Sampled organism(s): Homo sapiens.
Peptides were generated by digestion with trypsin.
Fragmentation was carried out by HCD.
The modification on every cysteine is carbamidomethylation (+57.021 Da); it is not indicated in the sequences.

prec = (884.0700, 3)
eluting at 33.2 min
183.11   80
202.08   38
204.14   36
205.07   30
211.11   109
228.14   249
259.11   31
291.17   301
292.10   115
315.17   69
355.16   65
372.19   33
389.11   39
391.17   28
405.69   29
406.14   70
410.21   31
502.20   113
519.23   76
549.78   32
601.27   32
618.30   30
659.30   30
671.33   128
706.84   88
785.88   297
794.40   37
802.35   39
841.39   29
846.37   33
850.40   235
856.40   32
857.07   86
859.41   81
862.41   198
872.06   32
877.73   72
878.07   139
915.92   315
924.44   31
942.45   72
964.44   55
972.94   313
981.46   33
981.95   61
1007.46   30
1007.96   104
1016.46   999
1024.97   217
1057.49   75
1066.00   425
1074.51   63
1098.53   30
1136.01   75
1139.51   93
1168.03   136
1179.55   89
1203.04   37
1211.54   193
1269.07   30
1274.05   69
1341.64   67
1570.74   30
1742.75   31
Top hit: LNSGMVSNMEGTAGGERPSVVNGDSGK [90%]
Mods: none; Theoretical neutral mass: 2649.2123 Da; Explained intensity: 66%; Bonds covered: 10 of 26; Species: Homo sapiens
Peak labels: 204.14 = y2; 291.17 = y3; 981.46 = y20 2+; 1024.97 = y21 2+; 1074.51 = y22 2+; 1269.07 = y26 2+; 228.14 = b2; 315.17 = b3; 372.19 = b4; 846.37 = b17 2+; 659.30 = y7-NH3; 942.45 = y10-NH3; 549.78 = y11-NH3 2+; 1341.64 = y14-NH3; 671.33 = y14-NH3 2+; 706.84 = y15-NH3 2+; 785.88 = y17-NH3 2+; 850.40 = y18-NH3 2+; 915.92 = y19-NH3 2+; 972.94 = y20-NH3 2+; 1016.46 = y21-NH3 2+; 1066.00 = y22-NH3 2+; 1203.04 = y25-H2O 2+; 211.11 = b2-NH3; 355.16 = b4-NH3; 878.07 = p-H2O 3+; 202.08 = int NS; 259.11 = int NSG; 981.95 = y20 2+ M+1